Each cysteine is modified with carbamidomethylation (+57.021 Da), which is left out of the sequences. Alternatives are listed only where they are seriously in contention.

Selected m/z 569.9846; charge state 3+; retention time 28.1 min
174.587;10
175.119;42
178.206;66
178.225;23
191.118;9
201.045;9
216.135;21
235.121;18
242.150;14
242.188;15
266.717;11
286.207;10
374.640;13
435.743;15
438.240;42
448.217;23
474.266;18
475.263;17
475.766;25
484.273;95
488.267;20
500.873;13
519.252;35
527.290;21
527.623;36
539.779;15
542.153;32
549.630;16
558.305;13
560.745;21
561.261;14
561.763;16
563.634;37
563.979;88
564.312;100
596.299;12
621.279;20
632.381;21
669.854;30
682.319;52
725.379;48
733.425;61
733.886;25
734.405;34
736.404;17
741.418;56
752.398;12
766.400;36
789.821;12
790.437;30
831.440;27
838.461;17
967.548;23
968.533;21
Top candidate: KLQLEEPHTETVRK
How sure: 99%
PTMs: none | Formula: C74H126N22O24 | Calculated mass: 1706.9315 Da | Precursor error: +0.3 ppm | Bond coverage: 7 of 13 | Observed mass: 1706.932 Da
Interpreted peaks:
564.312: prec-NH3+++
484.273: y8++
563.979: prec-H2O+++
733.425: y6
741.418: b6
725.379: y12-NH3++
527.623: y13+++ M+1
790.437: y13++
669.854: y11++
733.886: y12++
475.766: y8-NH3++
967.548: y8
527.290: y13+++
632.381: y5
488.267: b8++
235.121: internal PH
838.461: b7
475.263: y8-H2O++
435.743: y7++
539.779: y9-H2O++
242.188: b2
242.150: internal LQ

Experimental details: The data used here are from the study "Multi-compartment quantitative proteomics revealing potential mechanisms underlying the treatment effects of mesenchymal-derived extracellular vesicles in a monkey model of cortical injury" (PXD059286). The sample was prepared from Macaca mulatta. Conditions of this sample: material: depleted plasma; health: cortical injury of primary motor cortex; time: 14 days after injury (before second infusion). The protease here was trypsin. Acquisition: HCD on Orbitrap Fusion Lumos.